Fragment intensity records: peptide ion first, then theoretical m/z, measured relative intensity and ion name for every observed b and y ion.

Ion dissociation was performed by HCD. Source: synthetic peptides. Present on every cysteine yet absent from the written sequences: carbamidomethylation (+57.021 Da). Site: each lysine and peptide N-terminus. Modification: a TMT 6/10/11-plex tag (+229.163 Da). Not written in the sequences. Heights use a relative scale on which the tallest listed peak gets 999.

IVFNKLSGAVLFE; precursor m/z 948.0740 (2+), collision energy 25
[295.129:60] y2
[343.254:220] b1
[408.213:30] y3
[442.323:70] b2
[507.281:20] y4
[587.392:70] b6++
[589.391:40] b3
[630.908:70] b7++
[635.340:20] y6
[659.418:40] b8++
[694.937:230] b9++
[744.471:769] b10++
[801.013:999] b11++
[874.547:709] b12++
[1173.776:40] b6
[1453.825:30] y11
[1487.935:40] b10
[1552.894:100] y12

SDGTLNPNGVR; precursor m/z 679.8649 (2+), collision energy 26
[175.119:250] y1
[331.209:999] y3
[432.229:500] b2
[817.425:375] b6
[927.501:125] y9

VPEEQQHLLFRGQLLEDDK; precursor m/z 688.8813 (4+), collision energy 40
[329.239:999] b1
[376.276:649] y1
[426.291:40] b2
[491.303:400] y2
[539.280:160] b7++
[555.334:549] b3
[595.822:60] b8++
[597.995:50] b13+++
[605.010:20] y13+++
[606.330:300] y3
[635.690:10] b14+++
[651.864:30] y9++
[652.364:70] b9++
[673.384:10] b15+++
[684.377:490] b4
[690.383:20] y15+++
[725.399:110] y10++
[725.898:140] b10++
[733.397:20] y16+++
[735.372:340] y4
[781.941:350] y11++
[803.949:10] b11++
[812.435:350] b5
[832.460:40] b12++
[838.483:380] y12++
[848.456:180] y5
[896.489:70] b13++
[907.012:180] y13++
[940.494:340] b6
[953.031:20] b14++
[961.540:80] y6
[971.041:50] y14++
[1035.071:20] y15++
[1077.553:30] b7
[1089.599:20] y7
[1146.620:90] y8
[1190.637:20] b8
[1303.721:10] b9